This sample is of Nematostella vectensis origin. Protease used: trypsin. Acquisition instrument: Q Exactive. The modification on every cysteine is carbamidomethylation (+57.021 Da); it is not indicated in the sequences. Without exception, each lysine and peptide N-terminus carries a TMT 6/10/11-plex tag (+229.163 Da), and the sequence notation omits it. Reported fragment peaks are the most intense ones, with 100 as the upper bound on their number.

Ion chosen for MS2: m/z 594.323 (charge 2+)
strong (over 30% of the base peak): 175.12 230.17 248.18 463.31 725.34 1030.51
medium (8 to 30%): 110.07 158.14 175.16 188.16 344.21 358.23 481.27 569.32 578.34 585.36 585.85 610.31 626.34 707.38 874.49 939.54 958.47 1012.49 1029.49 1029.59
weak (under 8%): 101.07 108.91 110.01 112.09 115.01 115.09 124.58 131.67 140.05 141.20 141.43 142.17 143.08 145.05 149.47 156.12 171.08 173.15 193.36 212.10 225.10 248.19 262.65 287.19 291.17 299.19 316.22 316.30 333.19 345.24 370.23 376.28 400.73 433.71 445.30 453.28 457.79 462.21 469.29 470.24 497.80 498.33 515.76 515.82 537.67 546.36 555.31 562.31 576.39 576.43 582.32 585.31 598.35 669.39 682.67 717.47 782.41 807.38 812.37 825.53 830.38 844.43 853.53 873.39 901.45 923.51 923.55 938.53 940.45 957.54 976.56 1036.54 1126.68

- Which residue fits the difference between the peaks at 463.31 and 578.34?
  Between the peaks lies a gap of 115.03, matching aspartate (D), for which the residue mass is 115.03.

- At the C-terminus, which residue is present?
  Lysine, symbol K.

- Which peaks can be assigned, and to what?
  m/z 376.28: y1 +K
m/z 463.31: y2 +S
m/z 578.34: y3 +D
m/z 707.38: y4 +E
m/z 844.43: y5 +H
m/z 901.45: y6 +G
m/z 287.19: b1 +G
m/z 344.21: b2 +G
m/z 481.27: b3 +H
m/z 610.31: b4 +E
m/z 725.34: b5 +D
m/z 812.37: b6 +S
m/z 445.30: y2-H2O
m/z 316.22: a2
m/z 453.28: a3
m/z 582.32: a4
m/z 585.31: parent-H2O++
m/z 110.07: imm. H
m/z 230.17: intact tag

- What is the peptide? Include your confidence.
  GGHEDSK
Estimated confidence: 0.99

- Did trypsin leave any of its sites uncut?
  No.

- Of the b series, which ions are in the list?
  b1, b2, b3, b4, b5 and b6.

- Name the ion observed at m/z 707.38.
  The m/z 707.38 peak is y4, meaning the last 4 residues (EDSK), charge 1+.